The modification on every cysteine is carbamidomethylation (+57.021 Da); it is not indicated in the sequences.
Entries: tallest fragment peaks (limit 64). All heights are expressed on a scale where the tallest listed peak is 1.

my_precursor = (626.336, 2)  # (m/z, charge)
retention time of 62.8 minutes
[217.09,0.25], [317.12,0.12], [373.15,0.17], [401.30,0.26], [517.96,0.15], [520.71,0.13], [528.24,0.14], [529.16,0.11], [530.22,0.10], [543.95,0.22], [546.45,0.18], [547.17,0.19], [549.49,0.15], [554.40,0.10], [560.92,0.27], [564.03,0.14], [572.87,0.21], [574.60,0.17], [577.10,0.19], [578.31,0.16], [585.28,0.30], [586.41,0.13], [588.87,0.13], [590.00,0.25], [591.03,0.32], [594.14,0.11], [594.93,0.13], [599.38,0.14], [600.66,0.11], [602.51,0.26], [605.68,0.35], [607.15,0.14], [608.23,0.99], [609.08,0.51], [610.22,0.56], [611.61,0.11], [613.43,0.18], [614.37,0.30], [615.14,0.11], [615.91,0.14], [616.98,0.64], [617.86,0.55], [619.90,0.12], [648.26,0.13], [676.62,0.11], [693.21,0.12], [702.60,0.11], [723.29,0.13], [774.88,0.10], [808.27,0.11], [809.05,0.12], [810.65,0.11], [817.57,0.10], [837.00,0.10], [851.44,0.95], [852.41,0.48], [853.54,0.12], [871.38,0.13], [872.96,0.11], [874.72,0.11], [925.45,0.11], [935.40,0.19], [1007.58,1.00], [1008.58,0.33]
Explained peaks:
mz,ion
851.44,y7
1007.58,y9
560.92,y10^2
401.30,b4
808.27,b7
217.09,a2
373.15,a4
616.98,p-H2O^2
852.41,y7 iso1
1008.58,y9 iso1
Peptide matches: {"MLGVYDEILAK": "50%", "MIGVYDEILAK": "50%"}

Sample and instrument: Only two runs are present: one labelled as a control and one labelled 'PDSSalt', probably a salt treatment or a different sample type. Protease for the digest: trypsin. Method used for fragmentation: CID. MS2 resolution: low (0.5 m/z tolerance).